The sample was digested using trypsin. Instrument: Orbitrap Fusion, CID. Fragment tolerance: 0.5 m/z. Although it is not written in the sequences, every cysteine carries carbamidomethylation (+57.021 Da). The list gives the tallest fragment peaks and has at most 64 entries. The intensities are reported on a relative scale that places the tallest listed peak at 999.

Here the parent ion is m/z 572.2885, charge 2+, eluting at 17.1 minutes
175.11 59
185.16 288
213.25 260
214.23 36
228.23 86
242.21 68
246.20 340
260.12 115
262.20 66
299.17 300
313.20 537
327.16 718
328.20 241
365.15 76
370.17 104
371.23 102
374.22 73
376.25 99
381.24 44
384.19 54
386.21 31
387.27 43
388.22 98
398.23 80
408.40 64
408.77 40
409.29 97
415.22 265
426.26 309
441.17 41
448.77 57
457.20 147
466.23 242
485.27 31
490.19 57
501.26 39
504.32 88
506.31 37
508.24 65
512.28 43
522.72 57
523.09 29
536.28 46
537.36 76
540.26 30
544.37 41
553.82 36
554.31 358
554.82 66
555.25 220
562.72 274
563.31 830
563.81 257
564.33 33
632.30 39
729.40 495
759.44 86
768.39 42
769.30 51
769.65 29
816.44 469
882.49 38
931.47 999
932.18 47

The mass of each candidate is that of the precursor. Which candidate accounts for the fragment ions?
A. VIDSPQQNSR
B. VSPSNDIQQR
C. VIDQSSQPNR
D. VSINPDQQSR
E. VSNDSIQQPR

VIDSPQQNSR, option A.

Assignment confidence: firm
Fragment assignments: 175.11 is y1 | 185.16 is a2 | 213.25 is b2 | 262.20 is y2 | 328.20 is b3 | 376.25 is y3 | 387.27 is a4 | 398.23 is b4-17 | 408.77 is y7^2+ | 415.22 is b4 | 457.20 is y8-18^2+ | 466.23 is y8^2+ | 504.32 is y4 | 512.28 is b5 | 563.31 is prec-18^2+ | 632.30 is y5 | 729.40 is y6 | 768.39 is b7 | 816.44 is y7 | 882.49 is b8 | 931.47 is y8